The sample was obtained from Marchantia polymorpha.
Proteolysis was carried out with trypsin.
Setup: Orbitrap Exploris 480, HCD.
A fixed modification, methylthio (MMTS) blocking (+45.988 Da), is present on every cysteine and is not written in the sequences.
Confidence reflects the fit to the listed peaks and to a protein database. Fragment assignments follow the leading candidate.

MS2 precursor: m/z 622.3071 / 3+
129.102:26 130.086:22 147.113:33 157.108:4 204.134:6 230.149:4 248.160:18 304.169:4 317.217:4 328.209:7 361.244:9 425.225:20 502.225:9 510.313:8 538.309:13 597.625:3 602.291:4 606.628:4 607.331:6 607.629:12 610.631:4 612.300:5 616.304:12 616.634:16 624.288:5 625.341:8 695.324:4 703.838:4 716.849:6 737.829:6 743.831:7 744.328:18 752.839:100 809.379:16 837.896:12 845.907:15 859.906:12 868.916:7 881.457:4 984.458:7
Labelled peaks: 147.113 y1 +K, 248.160 y2 +T, 361.244 y3 +L, 984.458 y9, 425.225 b4, 538.309 b5 +I, 625.341 b6 +S, 881.457 b8 +QQ, 624.288 b11++ +SE[+21.9819]Q, 695.324 b13++ +AA, 752.839 b14++ +D, 809.379 b15++ +L, 859.906 b16++ +T, 129.102 y1-H2O, 130.086 y1-NH3, 230.149 y2-H2O, 845.907 y16-H2O++, 607.331 b6-H2O, 304.169 b6-H2O++, 743.831 b14-H2O++, 744.328 b14-NH3++, 510.313 a5, 616.304 precursor-H2O+++, 616.634 precursor-NH3+++
Candidates:
  RGPNISQQSEQAADLTK, carrying a sodium ion in place of a proton (+21.982 Da) at an undetermined site [0.90]